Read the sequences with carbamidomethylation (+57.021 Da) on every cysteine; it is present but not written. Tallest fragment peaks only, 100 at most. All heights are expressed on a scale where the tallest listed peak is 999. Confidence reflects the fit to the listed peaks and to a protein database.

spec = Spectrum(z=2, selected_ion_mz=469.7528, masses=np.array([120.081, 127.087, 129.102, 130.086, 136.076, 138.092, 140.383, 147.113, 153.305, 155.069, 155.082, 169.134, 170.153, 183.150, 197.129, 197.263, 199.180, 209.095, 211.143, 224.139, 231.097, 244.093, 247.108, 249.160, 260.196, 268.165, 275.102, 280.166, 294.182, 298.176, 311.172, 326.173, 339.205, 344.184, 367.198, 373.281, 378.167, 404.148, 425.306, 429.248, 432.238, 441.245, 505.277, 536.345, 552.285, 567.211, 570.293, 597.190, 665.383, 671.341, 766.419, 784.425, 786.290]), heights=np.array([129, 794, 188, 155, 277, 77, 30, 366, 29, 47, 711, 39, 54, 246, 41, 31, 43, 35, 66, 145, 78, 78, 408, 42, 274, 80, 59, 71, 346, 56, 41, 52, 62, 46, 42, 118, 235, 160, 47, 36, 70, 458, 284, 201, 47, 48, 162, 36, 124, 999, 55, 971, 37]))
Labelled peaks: {"y1 +K": 147.113, "y2 +F": 294.182, "y3 +F": 441.245, "y4 +E": 570.293, "y5 +T": 671.341, "y6 +L": 784.425, "b2 +GP": 155.082, "b3 +L": 268.165, "y1-H2O": 129.102, "y1-NH3": 130.086, "y4-H2O": 552.285, "y6-H2O": 766.419, "y7-H2O(2+)": 432.238, "a2": 127.087, "internal PL-CO": 183.150, "internal PL": 211.143, "internal TE": 231.097, "internal LTE-H2O": 326.173, "internal LTE": 344.184, "internal TEF": 378.167, "immonium F": 120.081}
Candidate peptides: {"GPLTEFFK": "confident"}
Modifications: none | Molecular formula: C46H67N9O12 | Monoisotopic mass: 937.4909 Da | Precursor mass error: +0.1 ppm | Explained intensity: 67% | Bond coverage: 6 of 7 | Neutral mass: 937.491 Da

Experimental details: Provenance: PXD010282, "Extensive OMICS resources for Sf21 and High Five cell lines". Species listed for the study: Spodoptera frugiperda and Trichoplusia ni. Conditions of this sample: strain: High Five; material: cells; extract: tryptic peptides, high pH reversed-phase prefractionated; method: MaxQuant Andromeda peak list, HCD FTMS. Digestion protease: trypsin. Peaks come from MaxQuant's processed lists, in which most multiply charged fragments are given as 1+.